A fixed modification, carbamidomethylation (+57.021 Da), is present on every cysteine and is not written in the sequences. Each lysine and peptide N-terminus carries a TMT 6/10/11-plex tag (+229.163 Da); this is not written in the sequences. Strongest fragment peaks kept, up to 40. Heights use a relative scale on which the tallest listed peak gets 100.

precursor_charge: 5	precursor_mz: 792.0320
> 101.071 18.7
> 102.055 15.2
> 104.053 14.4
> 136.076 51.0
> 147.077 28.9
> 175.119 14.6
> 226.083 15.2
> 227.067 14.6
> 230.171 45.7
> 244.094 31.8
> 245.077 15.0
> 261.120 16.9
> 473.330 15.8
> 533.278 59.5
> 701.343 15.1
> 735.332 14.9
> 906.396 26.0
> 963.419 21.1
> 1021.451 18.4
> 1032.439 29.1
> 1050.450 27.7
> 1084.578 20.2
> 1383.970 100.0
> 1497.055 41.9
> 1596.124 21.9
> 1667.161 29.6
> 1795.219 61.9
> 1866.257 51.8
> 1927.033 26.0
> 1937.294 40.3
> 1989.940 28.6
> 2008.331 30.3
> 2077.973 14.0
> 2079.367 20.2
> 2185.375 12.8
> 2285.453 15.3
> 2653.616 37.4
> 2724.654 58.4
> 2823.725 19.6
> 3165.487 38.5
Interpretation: SGGGSCGGGGSYSASSSSSAAAAAGAAVLPVKKPK, probable
Formula: C157[13C]16H287N43[15N]4O55S; Calculated mass: 3955.1245 Da; Mass error: -0.2 ppm; Cleavages seen: 14 of 34; Protein: Polycomb protein SUZ12 (SUZ12, Q15022); Protein positions: 41-75; Organism: Homo sapiens; Precursor neutral mass: 3955.124 Da; Order not shown by the fragments: S1-C6, Y12-A20, G25-A26, P30-K33, P34-K35
Annotation: 136.076 [Y immonium]; 230.171 [whole tag]; 473.330 [y2]; 735.332 [b6]; 906.396 [b9]; 963.419 [b10]; 1032.439 [b11-H2O]; 1050.450 [b11]; 1383.970 [y6]; 1497.055 [y7]; 1596.124 [y8]; 1667.161 [y9]; 1795.219 [y11]; 1866.257 [y12]; 1937.294 [y13]; 2008.331 [y14]; 2079.367 [y15]

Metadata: The analysed material came from Homo sapiens. Sample conditions: strain: iPSC line with NKX2-1 GFP and SFTPC tdTomato reporters; material: iPSC-derived alveolar epithelial type 2 cells; genotype: doxycycline-inducible KRAS G12D in AAVS1; extract: whole proteome; tmt mix: doxycycline vs vehicle. Enzyme: trypsin. The instrument used was Q Exactive HF-X. Fragment peaks have been charge-reduced to 1+ wherever their charge could be determined.